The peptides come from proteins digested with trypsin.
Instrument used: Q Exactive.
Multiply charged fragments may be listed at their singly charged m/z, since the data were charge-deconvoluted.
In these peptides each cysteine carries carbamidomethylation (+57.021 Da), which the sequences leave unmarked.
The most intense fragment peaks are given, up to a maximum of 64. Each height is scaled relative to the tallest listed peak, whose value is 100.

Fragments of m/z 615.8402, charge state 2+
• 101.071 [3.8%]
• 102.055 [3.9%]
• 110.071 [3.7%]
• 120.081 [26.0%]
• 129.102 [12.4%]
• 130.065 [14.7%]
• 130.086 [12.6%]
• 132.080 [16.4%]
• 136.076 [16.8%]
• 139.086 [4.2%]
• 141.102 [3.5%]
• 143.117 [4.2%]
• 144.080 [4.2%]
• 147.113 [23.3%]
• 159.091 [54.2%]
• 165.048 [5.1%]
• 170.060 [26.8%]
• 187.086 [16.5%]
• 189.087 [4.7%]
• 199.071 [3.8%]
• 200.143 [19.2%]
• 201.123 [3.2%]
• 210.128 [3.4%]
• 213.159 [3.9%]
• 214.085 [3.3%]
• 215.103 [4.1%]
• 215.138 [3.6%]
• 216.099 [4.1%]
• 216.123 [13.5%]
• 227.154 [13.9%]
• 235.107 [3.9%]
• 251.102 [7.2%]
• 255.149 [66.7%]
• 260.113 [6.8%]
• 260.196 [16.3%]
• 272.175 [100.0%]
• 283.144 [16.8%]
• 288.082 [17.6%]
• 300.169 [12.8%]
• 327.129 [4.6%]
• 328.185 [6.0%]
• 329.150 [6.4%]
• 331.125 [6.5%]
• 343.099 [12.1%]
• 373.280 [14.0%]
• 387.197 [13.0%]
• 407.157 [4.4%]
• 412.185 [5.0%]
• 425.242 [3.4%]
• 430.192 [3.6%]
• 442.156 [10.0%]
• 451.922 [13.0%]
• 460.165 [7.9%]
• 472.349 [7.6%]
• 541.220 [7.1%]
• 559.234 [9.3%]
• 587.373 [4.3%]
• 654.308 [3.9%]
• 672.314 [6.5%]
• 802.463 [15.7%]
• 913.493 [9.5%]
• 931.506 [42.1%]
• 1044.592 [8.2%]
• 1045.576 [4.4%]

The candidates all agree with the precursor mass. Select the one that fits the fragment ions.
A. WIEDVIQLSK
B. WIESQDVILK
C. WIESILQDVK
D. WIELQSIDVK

Which one? B, WIESQDVILK.

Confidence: 0.99
Matched peaks:
272.175  a2
159.091  immonium W
931.506  y8
147.113  y1
260.196  y2
802.463  y7
373.280  y3
300.169  b2
130.086  y1-NH3
129.102  y1-H2O
913.493  y8-H2O
1044.592  y9
460.165  internal ESQD
472.349  y4
331.125  internal SQD
328.185  internal DVI
587.373  y5
102.055  immonium E
101.071  immonium Q
430.192  internal SQDV